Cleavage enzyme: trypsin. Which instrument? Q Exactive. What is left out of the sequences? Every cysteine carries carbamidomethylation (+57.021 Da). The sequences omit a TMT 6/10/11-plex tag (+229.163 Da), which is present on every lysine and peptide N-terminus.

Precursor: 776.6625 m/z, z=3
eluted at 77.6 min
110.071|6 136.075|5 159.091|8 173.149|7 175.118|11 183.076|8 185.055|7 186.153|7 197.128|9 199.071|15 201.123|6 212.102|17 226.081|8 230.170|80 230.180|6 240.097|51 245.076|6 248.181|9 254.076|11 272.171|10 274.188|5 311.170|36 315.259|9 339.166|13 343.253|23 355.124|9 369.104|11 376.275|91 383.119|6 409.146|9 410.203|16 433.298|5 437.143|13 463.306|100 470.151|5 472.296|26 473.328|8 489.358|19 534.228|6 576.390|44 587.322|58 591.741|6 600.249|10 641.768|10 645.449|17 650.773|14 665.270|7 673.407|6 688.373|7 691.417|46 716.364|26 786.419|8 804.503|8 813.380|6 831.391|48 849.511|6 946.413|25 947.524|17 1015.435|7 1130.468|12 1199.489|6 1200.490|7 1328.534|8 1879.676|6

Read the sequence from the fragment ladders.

Precursor m/z 776.6625 at 3+ works out to 2326.966 Da neutral mass.

y ladder, read from the C-terminal end, beginning with water plus a proton (19.018):
y1 376.275: +357.257 = K(+229.16)
y2 463.306: +87.031 = S
y3 576.390: +113.084 = L/I
y4 691.417: +115.027 = D
y5 804.503: +113.086 = L/I
From the last y ion to the intact peptide (MH+): 1523.47 = a gap, left open

b series, reading in from the N-terminus, initial value a proton (1.007):
b1 343.253: +342.246 = L/I with the terminal +229.16
b2 472.296: +129.043 = E
b3 587.322: +115.026 = D
b4 716.364: +129.042 = E
b5 831.391: +115.027 = D
b6 946.413: +115.022 = D

Joining the ladders at b 946.413 and y 804.503: 578.06 = a gap, left open

That gives LEDEDD(578.06 Da)LDLSK; these steps do not settle the rest. L stands for leucine or isoleucine, which have the same mass.

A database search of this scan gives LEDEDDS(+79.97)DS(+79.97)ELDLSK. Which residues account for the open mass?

S(+79.97)DS(+79.97)E weighs 578.066, for the gap of 578.06.
Total: 2326.975 Da calculated, 2326.966 Da from the precursor.

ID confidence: 99%
Peaks accounted for: 463.31 is y2 | 376.28 is y1 | 230.17 is intact tag | 587.32 is b3 | 831.39 is b5 | 691.42 is y4 | 576.39 is y3 | 472.30 is b2 | 716.36 is b4 | 946.41 is b6 | 343.25 is b1 | 1130.47 is b8-H3PO4 | 315.26 is a1 | 804.50 is y5 | 1015.44 is b7-H3PO4 | 688.37 is a4 | 245.08 is internal ED | 673.41 is y4-H2O | 813.38 is b5-H2O | 201.12 is internal LS